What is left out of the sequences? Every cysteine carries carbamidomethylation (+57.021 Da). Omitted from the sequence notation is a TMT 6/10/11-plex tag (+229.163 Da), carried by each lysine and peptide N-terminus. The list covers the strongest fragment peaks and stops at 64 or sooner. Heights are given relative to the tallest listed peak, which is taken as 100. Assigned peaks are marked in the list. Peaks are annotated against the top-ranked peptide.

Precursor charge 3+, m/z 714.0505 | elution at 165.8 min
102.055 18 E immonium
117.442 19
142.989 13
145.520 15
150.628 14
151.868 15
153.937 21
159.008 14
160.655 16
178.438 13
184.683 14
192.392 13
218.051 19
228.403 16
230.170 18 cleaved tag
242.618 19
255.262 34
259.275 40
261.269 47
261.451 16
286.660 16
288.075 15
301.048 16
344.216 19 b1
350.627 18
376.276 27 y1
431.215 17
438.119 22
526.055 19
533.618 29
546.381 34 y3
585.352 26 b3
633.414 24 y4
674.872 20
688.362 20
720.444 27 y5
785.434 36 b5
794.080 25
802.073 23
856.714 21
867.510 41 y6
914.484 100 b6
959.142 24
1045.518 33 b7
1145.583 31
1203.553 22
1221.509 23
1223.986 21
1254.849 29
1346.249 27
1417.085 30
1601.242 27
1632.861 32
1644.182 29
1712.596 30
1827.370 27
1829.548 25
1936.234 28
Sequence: NIQAEEMVEFSSGLK
Chance of being right: 99%
Not ruled out: nothing close
Elemental formula: C88[13C]8H156N20[15N]2O30S
Mass error: +0.4 ppm
Share of listed intensity explained: 28%
Cleavages seen: 10 of 14
Source protein: ATP synthase subunit alpha (MGAL_10B056553, A0A8B6CRC1)
Organism: Mytilus galloprovincialis
Stretches of unproven order: I2-Q3, A4-E5, V8-E9, G13-L14

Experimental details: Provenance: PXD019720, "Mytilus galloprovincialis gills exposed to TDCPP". The material is from Mytilus galloprovincialis. Sample details: run type: fraction series; material: gills; mixed conditions: control, solvent control (acetone) and TDCPP 10 µg/L at 7 and 28 days; extract: high pH reversed-phase peptide fraction; fraction: fraction 4. The proteins had been digested by trypsin. Mass spectrometer: LTQ Orbitrap Elite.